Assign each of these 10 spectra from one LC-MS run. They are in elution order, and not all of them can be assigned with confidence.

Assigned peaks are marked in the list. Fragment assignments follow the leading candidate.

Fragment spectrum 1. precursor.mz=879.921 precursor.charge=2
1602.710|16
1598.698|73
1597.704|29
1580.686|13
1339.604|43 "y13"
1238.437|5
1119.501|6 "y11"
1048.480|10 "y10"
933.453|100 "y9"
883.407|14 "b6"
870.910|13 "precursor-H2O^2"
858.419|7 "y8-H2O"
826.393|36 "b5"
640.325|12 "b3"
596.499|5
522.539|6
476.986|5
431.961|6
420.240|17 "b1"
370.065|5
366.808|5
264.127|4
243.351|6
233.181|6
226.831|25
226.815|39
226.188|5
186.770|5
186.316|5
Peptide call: [TMTpro]-DGYADGW[Oxidation]AQAGTAR (very low, 35%); alternatively other (medium, 65%)

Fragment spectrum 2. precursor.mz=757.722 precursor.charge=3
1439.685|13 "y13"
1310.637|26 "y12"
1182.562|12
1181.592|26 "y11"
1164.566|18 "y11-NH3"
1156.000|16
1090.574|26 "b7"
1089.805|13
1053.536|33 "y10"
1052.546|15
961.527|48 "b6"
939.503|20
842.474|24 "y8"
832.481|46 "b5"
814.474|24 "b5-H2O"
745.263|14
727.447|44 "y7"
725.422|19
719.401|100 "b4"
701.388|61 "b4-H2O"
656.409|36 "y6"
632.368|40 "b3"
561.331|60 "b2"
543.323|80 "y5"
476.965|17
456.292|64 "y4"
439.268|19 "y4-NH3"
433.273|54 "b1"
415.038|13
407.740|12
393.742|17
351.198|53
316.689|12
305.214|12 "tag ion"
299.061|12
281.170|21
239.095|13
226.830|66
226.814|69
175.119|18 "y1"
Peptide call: [TMTpro]-QQASLEEQNN[Ammonia-loss]DALSPAIR (low, 55%); alternatively [TMTpro]-QQASLEEQN[Ammonia-loss]NDALSPAIR (very low, 15%); alternatively other (very low, 30%)
The site of the modification is ambiguous.

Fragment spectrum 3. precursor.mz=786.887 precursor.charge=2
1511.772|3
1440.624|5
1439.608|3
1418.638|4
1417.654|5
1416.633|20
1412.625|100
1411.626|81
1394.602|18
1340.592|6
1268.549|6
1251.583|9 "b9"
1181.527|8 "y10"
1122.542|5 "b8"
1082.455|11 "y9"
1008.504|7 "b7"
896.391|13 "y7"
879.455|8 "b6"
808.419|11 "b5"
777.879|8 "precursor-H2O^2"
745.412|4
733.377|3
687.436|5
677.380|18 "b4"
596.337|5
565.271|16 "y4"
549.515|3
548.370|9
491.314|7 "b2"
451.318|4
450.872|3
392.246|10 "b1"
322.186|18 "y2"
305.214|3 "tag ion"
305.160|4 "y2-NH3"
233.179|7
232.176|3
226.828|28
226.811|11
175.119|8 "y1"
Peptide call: [TMTpro]-SVGEMAENQ[Deamidated]FR (high, 98%)
Mods: a TMTpro tag on the N-terminus and deamidation on Q9; Share of listed intensity explained: 33%

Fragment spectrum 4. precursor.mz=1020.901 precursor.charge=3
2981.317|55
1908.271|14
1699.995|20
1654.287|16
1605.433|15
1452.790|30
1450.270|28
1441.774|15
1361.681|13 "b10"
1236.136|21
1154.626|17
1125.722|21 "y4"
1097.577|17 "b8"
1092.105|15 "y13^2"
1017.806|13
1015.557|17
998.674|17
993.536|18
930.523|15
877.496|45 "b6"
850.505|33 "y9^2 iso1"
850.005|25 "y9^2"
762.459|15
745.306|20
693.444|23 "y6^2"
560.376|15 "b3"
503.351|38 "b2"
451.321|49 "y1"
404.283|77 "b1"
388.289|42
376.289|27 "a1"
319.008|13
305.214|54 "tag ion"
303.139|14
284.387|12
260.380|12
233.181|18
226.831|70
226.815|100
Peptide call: [TMTpro]-VVGTTN[Deamidated]GYTYPTDFLQNK[TMTpro]K[TMTpro] selected as M+1 (fairly high, 90%)
Mods: a TMTpro tag on the N-terminus, deamidation on N6, a TMTpro tag on K18 and a TMTpro tag on K19; Share of listed intensity explained: 42%

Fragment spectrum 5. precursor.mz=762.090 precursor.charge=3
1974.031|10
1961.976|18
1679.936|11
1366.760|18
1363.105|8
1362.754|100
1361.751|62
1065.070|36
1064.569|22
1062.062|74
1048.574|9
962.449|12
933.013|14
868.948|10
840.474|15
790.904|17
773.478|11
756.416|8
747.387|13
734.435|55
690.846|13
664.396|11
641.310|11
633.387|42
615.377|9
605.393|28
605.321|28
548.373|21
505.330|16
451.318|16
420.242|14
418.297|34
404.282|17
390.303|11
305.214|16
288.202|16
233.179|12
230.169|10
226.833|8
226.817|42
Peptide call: no peptide assigned

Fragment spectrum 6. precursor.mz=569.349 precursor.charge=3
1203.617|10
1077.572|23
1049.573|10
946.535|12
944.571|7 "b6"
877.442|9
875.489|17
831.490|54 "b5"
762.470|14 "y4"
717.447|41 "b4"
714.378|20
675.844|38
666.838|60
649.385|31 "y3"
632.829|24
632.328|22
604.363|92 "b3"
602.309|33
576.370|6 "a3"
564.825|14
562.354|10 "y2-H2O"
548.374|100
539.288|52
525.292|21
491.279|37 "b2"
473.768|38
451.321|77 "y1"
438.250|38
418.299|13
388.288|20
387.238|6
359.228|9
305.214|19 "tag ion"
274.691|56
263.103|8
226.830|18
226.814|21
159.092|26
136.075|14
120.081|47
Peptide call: [TMTpro]-ADLINLIS[Dehydrated]EK[TMTpro] (low, 45%); alternatively [TMTpro]-ADLINLISE[Dehydrated]K[TMTpro] (low, 45%)
The site of the modification is ambiguous.

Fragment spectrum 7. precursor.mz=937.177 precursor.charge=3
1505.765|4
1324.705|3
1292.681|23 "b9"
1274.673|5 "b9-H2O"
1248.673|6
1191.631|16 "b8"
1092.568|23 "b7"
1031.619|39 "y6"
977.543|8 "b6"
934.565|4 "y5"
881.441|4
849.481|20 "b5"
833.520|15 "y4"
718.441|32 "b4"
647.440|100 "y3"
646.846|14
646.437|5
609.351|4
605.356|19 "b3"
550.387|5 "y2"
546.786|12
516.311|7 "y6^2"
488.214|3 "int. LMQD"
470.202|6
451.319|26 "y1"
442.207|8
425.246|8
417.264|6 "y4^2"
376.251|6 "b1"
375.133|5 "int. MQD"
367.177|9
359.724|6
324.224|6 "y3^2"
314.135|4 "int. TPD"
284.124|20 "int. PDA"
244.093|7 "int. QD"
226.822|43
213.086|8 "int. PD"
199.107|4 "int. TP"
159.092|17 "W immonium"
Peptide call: [TMTpro]-ATQLMQDVTPDAW[Oxidation]PTWPVK[TMTpro] selected as M+1 (low, 60%); alternatively [TMTpro]-ATQLMQDVTP[Oxidation]DAWPTWPVK[TMTpro] selected as M+1 (very low, 30%)
The site of the modification is ambiguous.

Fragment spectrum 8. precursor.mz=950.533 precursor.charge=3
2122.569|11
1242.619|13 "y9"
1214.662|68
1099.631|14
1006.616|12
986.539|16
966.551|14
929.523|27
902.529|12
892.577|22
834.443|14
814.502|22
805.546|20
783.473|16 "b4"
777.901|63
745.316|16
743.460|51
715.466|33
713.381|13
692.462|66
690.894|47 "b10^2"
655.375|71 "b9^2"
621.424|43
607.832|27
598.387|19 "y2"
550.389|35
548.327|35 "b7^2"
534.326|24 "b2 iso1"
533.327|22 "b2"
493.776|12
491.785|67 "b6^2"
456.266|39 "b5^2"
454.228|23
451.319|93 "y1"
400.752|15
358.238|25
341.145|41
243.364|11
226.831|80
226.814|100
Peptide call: [TMTpro]-LDLHQAIVDAIIQSDGDAAFK[TMTpro] selected as M+1 (high, 99%)
Mods: a TMTpro tag on the N-terminus and a TMTpro tag on K21; Share of listed intensity explained: 33%

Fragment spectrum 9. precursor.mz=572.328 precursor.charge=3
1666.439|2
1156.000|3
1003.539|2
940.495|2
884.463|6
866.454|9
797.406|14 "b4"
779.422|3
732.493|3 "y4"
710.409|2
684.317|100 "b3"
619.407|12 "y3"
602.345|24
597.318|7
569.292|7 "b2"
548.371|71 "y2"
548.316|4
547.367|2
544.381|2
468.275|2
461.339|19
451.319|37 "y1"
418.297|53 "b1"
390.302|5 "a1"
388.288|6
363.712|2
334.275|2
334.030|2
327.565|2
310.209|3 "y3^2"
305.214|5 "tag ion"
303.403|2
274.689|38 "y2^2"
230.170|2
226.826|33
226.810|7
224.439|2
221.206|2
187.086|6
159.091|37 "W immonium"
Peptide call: [TMTpro]-LC[Trioxidation]DLWLAPK[TMTpro] (fairly high, 90%)
Mods: a TMTpro tag on the N-terminus, trioxidation on C2 and a TMTpro tag on K9; Share of listed intensity explained: 71%

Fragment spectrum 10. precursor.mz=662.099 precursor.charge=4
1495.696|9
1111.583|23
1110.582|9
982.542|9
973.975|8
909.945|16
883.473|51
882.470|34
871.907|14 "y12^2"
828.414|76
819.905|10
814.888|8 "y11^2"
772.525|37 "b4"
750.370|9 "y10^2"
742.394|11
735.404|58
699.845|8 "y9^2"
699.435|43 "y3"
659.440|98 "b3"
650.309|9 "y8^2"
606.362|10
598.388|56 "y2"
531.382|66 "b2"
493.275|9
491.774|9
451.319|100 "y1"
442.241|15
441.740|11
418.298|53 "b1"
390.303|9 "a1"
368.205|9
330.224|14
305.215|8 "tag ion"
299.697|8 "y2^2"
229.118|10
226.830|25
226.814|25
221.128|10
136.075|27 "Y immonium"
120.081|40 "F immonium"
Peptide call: [TMTpro]-LIQLMNETVDGDYQTFK[TMTpro] and a sodium ion in place of a proton (+21.982 Da), position not fixed by the fragments (fairly high, 90%)

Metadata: Proteolytic enzyme: trypsin. The instrument in this experiment was Orbitrap Fusion Lumos.